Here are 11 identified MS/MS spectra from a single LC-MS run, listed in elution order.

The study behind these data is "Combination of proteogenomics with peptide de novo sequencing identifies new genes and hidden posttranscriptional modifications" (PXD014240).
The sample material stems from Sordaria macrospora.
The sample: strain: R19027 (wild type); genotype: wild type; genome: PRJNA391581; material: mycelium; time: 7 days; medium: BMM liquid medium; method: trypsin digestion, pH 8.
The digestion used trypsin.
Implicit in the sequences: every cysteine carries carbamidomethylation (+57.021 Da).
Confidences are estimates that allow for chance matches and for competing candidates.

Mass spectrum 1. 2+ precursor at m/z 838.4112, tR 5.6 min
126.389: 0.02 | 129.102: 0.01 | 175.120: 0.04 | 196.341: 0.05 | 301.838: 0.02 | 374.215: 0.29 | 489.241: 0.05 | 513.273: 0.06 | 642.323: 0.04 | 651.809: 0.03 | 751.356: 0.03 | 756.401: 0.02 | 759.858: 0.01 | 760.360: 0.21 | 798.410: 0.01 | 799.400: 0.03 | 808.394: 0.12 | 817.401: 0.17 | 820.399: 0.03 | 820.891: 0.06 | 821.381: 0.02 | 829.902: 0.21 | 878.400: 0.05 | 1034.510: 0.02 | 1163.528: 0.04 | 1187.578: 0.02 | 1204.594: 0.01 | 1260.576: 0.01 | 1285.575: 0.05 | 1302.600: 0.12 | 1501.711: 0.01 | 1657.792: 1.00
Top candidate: IRNEERPYEDAGAR
How sure: fairly high, 90%
Labelled peaks: y1 (175.120), y4 (374.215), y5 (489.241), y8 (878.400), y9 (1034.510), y10 (1163.528), b4 (513.273), b5 (642.323), b6 (798.410), b9 (1187.578), b10 (1302.600), b10(2+) (651.809), b13 (1501.711), b13(2+) (751.356), b10-NH3 (1285.575), parent-NH3(2+) (829.902)

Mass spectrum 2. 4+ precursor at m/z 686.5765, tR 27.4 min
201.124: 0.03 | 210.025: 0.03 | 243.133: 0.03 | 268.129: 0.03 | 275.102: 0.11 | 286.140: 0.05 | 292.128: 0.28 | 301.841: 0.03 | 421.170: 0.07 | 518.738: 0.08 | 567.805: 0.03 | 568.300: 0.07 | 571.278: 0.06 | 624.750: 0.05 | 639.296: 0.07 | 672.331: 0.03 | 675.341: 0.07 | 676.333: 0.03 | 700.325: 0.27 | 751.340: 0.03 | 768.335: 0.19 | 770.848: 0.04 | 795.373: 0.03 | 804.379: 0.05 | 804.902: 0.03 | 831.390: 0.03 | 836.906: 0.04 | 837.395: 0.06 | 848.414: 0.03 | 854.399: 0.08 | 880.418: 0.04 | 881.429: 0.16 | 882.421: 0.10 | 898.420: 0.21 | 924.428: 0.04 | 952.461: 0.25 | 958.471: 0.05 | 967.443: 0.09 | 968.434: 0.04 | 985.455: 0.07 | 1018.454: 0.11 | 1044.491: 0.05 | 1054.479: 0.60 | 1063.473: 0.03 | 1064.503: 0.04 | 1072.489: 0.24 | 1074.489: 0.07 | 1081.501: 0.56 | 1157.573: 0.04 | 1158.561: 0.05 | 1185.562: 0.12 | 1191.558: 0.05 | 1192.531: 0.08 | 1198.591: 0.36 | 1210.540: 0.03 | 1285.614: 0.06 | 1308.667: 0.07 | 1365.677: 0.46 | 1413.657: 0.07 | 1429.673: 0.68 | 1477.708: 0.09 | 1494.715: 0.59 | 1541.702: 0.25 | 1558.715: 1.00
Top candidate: [Acetyl]-AATEREPTSSIEGSSPNRPQM[Oxidation]FHR
How sure: fairly high, 90%
Labelled peaks: y6 (831.390), y9 (1198.591), y10 (1285.614), y12 (1429.673), y13 (1558.715), b3 (286.140), b5 (571.278), b6 (700.325), b8 (898.420), b9 (985.455), b10 (1072.489), b11 (1185.562), y12-CH4SO (1365.677), y13-CH4SO (1494.715), y13-NH3 (1541.702), y13-H2O(2+) (770.848), b3-H2O (268.129), b8-H2O (880.418), b9-H2O (967.443), b9-NH3 (968.434), b10-H2O (1054.479), a6 (672.331), a10 (1044.491), a11 (1157.573), SI internal (201.124), IE internal (243.133)
Likely also present: YQEAIEEEYAK, 2+, precursor 686.82. Ions: b2 (292.128), b3 (421.170), y5 (639.296), y6 (768.335), y7 (881.429), y8 (952.461), y9 (1081.501)

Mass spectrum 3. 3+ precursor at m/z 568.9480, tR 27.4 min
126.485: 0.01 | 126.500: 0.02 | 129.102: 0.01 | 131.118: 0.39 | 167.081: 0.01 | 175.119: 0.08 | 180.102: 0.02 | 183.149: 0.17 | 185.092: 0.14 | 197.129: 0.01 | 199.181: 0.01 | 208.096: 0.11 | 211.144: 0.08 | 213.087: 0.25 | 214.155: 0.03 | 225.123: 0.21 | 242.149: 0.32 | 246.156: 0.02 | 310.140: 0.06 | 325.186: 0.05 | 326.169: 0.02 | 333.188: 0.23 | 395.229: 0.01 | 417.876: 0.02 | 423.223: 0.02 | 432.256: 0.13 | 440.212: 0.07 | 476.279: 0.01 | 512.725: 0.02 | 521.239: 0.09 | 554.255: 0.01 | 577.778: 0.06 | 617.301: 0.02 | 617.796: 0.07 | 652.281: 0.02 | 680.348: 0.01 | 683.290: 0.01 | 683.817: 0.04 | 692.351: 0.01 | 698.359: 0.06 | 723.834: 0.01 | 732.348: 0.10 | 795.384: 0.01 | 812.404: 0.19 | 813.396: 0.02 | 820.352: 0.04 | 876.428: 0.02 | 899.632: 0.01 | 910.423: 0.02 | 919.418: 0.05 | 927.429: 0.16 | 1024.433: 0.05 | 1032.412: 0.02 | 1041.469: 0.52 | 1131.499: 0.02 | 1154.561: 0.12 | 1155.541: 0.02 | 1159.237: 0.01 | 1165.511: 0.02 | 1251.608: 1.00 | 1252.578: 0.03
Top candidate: LQPDPLNDNEHVSAR
How sure: high, 99%
Labelled peaks: y1 (175.119), y2 (246.156), y3 (333.188), y4 (432.256), y6 (698.359), y7 (812.404), y8 (927.429), y9 (1041.469), y9(2+) (521.239), y10 (1154.561), y10(2+) (577.778), y11 (1251.608), y12(2+) (683.817), y13(2+) (732.348), b2 (242.149), y6-H2O (680.348), y9-NH3(2+) (512.725), y11-H2O(2+) (617.301), y11-NH3(2+) (617.796), y13-NH3(2+) (723.834), b2-NH3 (225.123), a2 (214.155), PL-CO internal (183.149), PD-CO internal (185.092), PL internal (211.144), PD internal (213.087), PDP internal (310.140), PLN internal (325.186), DPL internal (326.169), PDPL internal (423.223), DPLN internal (440.212), PLNDN internal (554.255)

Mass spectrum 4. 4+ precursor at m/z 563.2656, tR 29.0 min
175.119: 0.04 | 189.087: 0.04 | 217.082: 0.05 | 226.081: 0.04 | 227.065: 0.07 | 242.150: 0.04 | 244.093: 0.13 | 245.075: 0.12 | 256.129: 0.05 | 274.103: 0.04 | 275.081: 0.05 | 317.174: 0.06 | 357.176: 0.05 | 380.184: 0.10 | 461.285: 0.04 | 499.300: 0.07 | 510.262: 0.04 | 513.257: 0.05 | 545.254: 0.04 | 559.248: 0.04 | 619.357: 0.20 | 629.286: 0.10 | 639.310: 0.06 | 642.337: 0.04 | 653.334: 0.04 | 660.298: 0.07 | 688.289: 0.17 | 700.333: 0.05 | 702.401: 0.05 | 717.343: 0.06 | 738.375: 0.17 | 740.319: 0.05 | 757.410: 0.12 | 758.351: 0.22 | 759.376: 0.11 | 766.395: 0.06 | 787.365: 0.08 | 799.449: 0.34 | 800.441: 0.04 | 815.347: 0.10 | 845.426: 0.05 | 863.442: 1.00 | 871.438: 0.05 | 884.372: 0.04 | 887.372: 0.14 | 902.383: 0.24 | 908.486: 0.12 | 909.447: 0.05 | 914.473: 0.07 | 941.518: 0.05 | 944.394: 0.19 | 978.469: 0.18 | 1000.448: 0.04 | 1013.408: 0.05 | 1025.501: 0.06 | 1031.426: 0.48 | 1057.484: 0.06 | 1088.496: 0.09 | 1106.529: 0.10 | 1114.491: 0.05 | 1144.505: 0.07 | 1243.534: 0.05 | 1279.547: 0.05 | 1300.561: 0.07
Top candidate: SGEEREVDEIQDPM[Oxidation]GTWKK
How sure: high, 99%
Labelled peaks: y3 (461.285), y5 (619.357), y6 (766.395), y7 (863.442), y8 (978.469), y9 (1106.529), b3 (274.103), b5 (559.248), b6 (688.289), b7 (787.365), b8 (902.383), b9 (1031.426), b10 (1144.505), y7-CH4SO (799.449), y7-H2O (845.426), y8-CH4SO (914.473), y9-NH3(2+) (545.254), b8-H2O (884.372), b9-H2O (1013.408), a6 (660.298), DE-CO internal (217.082), DE-H2O internal (227.065), IQ internal (242.150), QD internal (244.093), DE internal (245.075), IQD internal (357.176), PM[Oxidation]GTWK internal (717.343)

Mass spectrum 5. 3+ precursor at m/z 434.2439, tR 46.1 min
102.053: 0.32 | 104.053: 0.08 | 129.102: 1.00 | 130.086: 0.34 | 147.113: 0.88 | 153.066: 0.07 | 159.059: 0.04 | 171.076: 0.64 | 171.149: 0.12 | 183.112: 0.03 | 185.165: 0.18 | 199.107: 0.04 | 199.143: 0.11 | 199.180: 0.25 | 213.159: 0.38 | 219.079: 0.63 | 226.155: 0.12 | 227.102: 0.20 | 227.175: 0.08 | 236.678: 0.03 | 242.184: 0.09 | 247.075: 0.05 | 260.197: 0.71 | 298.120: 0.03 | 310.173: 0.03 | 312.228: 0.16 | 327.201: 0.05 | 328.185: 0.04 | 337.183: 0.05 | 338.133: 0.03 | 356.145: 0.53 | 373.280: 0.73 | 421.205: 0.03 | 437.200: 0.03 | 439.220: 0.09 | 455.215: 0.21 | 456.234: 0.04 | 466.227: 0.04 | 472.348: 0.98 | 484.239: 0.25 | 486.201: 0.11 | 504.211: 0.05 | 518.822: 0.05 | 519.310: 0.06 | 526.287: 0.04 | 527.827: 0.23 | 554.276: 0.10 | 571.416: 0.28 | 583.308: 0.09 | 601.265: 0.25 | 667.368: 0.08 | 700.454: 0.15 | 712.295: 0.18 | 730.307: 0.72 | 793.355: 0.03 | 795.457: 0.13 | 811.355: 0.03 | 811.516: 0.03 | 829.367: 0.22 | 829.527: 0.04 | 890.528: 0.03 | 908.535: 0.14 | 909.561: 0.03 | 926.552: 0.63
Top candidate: DMKPEEVVLIK
How sure: high, 99%
Labelled peaks: y1 (147.113), y2 (260.197), y3 (373.280), y4 (472.348), y4(2+) (236.678), y5 (571.416), y6 (700.454), y8 (926.552), y9(2+) (527.827), b2 (247.075), b5 (601.265), b6 (730.307), b7 (829.367), y1-H2O (129.102), y1-NH3 (130.086), y2-H2O (242.184), y8-H2O (908.535), y9-H2O(2+) (518.822), y9-NH3(2+) (519.310), b6-H2O (712.295), b7-H2O (811.355), a2 (219.079), VV-CO internal (171.149), VL-CO internal (185.165), PE-CO internal (199.107), VV internal (199.143), LI-CO internal (199.180), VL internal (213.159), KP internal (226.155), PE internal (227.102), LI internal (227.175), EVV-H2O internal (310.173), VVL internal (312.228), EVV internal (328.185), PEE-H2O internal (338.133), PEE internal (356.145), PEEV internal (455.215), KPEE internal (484.239), PEEVVL internal (667.368), imm(E) (102.053), imm(M) (104.053)

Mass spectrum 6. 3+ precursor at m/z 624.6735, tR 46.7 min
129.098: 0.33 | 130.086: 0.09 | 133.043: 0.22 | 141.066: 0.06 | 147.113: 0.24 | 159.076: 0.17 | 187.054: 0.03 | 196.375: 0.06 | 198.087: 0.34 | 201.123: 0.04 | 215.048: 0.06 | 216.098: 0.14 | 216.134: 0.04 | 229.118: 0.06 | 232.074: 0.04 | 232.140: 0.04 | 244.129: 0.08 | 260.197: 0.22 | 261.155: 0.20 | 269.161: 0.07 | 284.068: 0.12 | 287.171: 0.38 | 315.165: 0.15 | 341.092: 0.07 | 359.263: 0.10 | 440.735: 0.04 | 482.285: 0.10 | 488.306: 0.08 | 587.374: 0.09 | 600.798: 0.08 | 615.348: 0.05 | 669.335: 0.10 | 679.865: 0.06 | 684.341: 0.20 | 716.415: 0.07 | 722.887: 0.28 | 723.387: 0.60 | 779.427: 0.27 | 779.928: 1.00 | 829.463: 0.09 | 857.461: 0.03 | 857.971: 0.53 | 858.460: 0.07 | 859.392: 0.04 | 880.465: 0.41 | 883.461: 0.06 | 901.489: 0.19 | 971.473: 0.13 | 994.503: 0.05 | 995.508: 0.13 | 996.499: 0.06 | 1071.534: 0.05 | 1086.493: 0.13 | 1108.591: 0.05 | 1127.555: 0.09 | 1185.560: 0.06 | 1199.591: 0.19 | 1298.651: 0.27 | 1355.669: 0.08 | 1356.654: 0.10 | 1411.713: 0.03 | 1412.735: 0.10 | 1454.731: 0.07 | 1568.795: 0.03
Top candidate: ASGVLSERENIEVEVIK
How sure: high, 99%
Labelled peaks: y1 (147.113), y2 (260.197), y3 (359.263), y4 (488.306), y5 (587.374), y6 (716.415), y12(2+) (722.887), y13(2+) (779.427), y15(2+) (857.461), b2 (159.076), b3 (216.098), b4 (315.165), y1-NH3 (130.086), b2-H2O (141.066), b3-H2O (198.087), b13-NH3(2+) (684.341), a4 (287.171), SGV internal (244.129)

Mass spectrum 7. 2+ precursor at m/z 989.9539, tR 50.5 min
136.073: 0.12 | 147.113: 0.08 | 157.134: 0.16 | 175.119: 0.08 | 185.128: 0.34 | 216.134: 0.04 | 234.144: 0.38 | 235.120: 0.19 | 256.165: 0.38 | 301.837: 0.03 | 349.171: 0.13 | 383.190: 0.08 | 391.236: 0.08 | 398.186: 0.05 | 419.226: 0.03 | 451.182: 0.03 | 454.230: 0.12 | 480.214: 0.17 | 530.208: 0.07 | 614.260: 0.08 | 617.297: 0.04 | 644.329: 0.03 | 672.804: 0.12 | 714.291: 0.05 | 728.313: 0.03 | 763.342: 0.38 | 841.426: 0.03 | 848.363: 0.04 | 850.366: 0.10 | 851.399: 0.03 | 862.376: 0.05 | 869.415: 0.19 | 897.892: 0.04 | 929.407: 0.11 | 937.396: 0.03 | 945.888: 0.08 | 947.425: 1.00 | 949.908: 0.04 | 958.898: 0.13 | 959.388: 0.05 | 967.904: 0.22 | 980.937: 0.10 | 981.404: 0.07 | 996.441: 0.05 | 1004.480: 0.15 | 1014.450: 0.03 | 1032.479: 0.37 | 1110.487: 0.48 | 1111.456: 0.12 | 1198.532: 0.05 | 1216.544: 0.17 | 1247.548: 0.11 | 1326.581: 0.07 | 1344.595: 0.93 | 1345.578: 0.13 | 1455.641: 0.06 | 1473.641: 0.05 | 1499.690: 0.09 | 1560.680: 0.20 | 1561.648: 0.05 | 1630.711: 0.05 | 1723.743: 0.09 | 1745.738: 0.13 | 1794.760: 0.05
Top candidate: ALAYSEPHYPSPWMDSK
How sure: high, 99%
Labelled peaks: y1 (147.113), y2 (234.144), y3 (349.171), y4 (480.214), y6 (763.342), y7 (850.366), y8 (947.425), y9 (1110.487), y10 (1247.548), y11 (1344.595), y11(2+) (672.804), y12 (1473.641), y13 (1560.680), y14 (1723.743), y14(2+) (862.376), y15 (1794.760), y15(2+) (897.892), b2 (185.128), b3 (256.165), b4 (419.226), b8 (869.415), b9 (1032.479), b11 (1216.544), b13 (1499.690), b14 (1630.711), b15 (1745.738), y2-H2O (216.134), y8-H2O (929.407), y11-H2O (1326.581), y12-H2O (1455.641), y12-H2O(2+) (728.313), b6-H2O (617.297), b8-H2O (851.399), b9-H2O (1014.450), b11-H2O (1198.532), a2 (157.134), a4 (391.236), a9 (1004.480), parent-H2O(2+) (980.937), PH internal (235.120), AYSE internal (451.182), PWMD internal (530.208), PSPWMD internal (714.291), imm(Y) (136.073)

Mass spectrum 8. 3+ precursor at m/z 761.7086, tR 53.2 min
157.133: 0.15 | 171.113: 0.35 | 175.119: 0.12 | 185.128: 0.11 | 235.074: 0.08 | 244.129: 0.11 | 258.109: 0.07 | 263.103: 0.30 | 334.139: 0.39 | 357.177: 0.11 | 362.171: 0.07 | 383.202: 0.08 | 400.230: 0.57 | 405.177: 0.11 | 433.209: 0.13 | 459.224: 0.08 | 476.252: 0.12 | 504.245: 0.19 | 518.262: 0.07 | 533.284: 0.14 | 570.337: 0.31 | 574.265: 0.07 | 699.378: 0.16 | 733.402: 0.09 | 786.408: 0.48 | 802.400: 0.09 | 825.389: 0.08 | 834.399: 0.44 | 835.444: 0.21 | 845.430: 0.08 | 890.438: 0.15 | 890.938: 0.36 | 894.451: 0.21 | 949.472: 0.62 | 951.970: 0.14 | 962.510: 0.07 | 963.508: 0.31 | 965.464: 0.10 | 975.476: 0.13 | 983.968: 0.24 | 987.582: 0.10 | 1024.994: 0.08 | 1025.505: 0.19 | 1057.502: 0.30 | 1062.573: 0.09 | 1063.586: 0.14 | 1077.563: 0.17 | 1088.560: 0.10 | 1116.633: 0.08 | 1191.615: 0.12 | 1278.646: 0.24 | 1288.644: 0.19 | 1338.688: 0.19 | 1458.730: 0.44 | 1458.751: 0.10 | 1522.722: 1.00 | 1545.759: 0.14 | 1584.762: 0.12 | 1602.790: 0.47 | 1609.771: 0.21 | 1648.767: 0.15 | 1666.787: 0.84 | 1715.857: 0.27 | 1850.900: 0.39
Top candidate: AVFDALGSPM[Oxidation]SNKYSEGLPGAR
How sure: high, 99%
Labelled peaks: y1 (175.119), y4 (400.230), y6 (570.337), y7 (699.378), y8 (786.408), y9 (949.472), y10 (1077.563), y11 (1191.615), y12 (1278.646), y14 (1522.722), y15 (1609.771), y16 (1666.787), y17(2+) (890.438), y18 (1850.900), b2 (171.113), b4 (433.209), b5 (504.245), y4-NH3 (383.202), y14-CH4SO (1458.730), y15-CH4SO (1545.759), y16-CH4SO (1602.790), y16-H2O (1648.767), y16-NH3(2+) (825.389), a5 (476.252), AL-CO internal (157.133), AL internal (185.128), M[Oxidation]S internal (235.074), FD internal (263.103), FDA internal (334.139), DALG internal (357.177), VFD internal (362.171), PM[Oxidation]SNK internal (574.265)

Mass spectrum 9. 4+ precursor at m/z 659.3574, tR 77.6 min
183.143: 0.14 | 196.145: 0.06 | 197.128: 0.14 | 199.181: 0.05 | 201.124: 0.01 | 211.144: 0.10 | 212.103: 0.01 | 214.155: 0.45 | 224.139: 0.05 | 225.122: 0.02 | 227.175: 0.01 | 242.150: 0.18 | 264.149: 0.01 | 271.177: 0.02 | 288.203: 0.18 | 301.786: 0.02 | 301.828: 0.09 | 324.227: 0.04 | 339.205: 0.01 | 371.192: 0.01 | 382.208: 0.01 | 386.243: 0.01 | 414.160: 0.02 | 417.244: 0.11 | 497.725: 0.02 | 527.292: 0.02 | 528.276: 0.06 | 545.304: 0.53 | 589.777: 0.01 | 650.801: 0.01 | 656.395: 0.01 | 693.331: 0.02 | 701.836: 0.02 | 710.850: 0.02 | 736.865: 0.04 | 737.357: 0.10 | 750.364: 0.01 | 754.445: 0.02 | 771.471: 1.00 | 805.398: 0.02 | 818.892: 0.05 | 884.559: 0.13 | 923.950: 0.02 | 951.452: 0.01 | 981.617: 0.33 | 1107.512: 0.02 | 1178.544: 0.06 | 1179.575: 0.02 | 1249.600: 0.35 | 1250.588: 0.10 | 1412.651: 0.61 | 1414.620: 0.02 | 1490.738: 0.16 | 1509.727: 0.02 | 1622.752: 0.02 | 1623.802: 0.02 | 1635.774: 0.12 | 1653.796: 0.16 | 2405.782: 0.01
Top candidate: QIPNSDKHWEIAAYPILLQELR
How sure: fairly high, 90%
Labelled peaks: y2 (288.203), y3 (417.244), y4 (545.304), y6 (771.471), y6(2+) (386.243), y7 (884.559), y8 (981.617), b2 (242.150), b3 (339.205), b13 (1490.738), b14 (1653.796), y2-NH3 (271.177), y4-H2O (527.292), y4-NH3 (528.276), y4-H2O(2+) (264.149), y6-NH3 (754.445), b2-H2O (224.139), b2-NH3 (225.122), b12-NH3(2+) (701.836), b13-H2O(2+) (736.865), b13-NH3(2+) (737.357), b14-H2O (1635.774), b14-NH3(2+) (818.892), b16-NH3(2+) (923.950), a2 (214.155), IL-CO internal (199.181), IP internal (211.144), PN internal (212.103), IL internal (227.175), PIL internal (324.227), LQE internal (371.192), PNSD internal (414.160)

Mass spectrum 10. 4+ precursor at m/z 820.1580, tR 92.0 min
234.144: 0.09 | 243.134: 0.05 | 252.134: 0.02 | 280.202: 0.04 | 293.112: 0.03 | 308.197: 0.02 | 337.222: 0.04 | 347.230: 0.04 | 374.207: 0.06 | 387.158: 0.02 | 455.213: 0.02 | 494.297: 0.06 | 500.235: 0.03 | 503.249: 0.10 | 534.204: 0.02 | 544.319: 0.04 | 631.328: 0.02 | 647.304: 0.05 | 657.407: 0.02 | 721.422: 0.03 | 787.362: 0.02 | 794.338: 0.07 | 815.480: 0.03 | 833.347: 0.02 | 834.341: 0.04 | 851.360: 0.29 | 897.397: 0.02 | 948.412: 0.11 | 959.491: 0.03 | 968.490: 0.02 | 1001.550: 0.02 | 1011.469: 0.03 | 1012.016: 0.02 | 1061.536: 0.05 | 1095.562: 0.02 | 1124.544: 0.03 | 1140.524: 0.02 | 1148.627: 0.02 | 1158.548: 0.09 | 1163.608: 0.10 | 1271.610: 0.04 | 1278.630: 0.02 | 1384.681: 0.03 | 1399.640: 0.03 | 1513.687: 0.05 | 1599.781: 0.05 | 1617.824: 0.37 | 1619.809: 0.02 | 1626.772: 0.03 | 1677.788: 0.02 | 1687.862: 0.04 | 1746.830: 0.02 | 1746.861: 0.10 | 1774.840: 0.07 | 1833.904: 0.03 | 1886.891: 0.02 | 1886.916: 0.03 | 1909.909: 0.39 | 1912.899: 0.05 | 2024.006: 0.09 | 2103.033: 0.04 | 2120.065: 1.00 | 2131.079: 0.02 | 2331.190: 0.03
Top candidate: IEEQFM[Oxidation]GPPIPLYEPLEDGRNDNIFISK
How sure: high, 99%
Labelled peaks: y2 (234.144), y3 (347.230), y4 (494.297), y6 (721.422), y10 (1163.608), y11 (1278.630), y14 (1617.824), y15 (1746.861), y16 (1909.909), y17(2+) (1012.016), y18 (2120.065), b2 (243.134), b4 (500.235), b5 (647.304), b6 (794.338), b7 (851.360), b8 (948.412), b10 (1158.548), y18-NH3 (2103.033), b7-CH4SO (787.362), b7-H2O (833.347), b7-NH3 (834.341), GPP internal (252.134), YE internal (293.112), PPI internal (308.197), PLY internal (374.207), PLED internal (455.213), PLYE internal (503.249)
Likely also present: TVANHIVHPNLQSEFFTPVFWSALGAQLR, 4+, precursor 820.68. Ions: y5 (544.319), y6 (657.407), y9 (1001.550), y10 (1148.627), b15 (1687.862)

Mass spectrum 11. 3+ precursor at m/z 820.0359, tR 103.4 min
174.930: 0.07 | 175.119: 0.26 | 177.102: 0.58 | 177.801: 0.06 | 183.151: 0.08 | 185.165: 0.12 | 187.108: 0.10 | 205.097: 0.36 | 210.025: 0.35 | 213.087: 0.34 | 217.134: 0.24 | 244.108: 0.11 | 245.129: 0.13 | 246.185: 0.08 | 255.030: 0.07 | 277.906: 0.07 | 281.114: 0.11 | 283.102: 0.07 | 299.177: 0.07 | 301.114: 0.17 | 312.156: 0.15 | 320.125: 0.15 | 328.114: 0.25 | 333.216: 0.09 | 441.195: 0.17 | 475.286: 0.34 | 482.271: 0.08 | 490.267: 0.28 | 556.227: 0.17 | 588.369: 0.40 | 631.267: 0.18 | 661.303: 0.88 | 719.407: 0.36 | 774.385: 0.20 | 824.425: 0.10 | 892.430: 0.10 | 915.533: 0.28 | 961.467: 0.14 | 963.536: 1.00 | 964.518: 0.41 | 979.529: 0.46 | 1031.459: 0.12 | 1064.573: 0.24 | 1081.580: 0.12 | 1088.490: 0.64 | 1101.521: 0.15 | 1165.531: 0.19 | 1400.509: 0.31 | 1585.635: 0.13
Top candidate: GFDPDVEDEM[Oxidation]GWTPFMIAASVK
How sure: fairly high, 90%
Labelled peaks: y2 (246.185), y3 (333.216), y5 (475.286), y6 (588.369), y7 (719.407), y9 (963.536), y9(2+) (482.271), y10 (1064.573), b2 (205.097), b3 (320.125), b6 (631.267), a2 (177.102), PDV internal (312.156), DPD internal (328.114), PDVE internal (441.195), PDVED internal (556.227)